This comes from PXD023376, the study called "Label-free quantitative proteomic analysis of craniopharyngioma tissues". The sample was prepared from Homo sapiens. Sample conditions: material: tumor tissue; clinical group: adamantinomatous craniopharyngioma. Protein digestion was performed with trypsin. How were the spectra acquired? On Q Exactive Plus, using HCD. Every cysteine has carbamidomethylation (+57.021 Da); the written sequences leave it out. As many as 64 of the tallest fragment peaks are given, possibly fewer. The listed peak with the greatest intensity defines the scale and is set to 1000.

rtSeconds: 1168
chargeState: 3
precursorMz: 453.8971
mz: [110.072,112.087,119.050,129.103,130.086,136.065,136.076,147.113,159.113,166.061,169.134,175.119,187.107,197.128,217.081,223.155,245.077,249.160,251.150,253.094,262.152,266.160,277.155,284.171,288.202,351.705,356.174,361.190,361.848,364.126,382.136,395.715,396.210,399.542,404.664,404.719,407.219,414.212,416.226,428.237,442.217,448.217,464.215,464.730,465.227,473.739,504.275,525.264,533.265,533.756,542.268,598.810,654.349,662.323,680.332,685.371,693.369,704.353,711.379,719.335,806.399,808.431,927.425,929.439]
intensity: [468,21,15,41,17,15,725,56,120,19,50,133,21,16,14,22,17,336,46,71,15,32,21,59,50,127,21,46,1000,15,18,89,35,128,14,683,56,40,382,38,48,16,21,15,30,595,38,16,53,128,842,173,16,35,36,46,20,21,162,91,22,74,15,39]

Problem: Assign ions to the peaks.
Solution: y1 +R = 175.119; y6^2 = 351.705; y7^2 +E = 416.226; y8^2 +D = 473.739; y9^2 +H = 542.268; y9^3 = 361.848; y10^2 +L = 598.810; y10^3 = 399.542; b2 +YL = 277.155; b3 +H = 414.212; y3-17 = 428.237; y6-17 = 685.371; y7-18^2 = 407.219; y8-17 = 929.439; y8-18^2 = 464.730; y8-17^2 = 465.227; y9-18^2 = 533.265; y9-17^2 = 533.756; a2 = 249.160; precursor-17^3 = 448.217; int. ES = 217.081; int. LH-28 = 223.155; int. DE = 245.077; int. LH = 251.150; int. HD = 253.094; int. HDE-18 = 364.126; int. HDE = 382.136; imm. H = 110.072; imm. R-17 = 112.087; imm. Y = 136.076

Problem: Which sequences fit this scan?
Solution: YLHDESGLNRR
Conf.: 0.99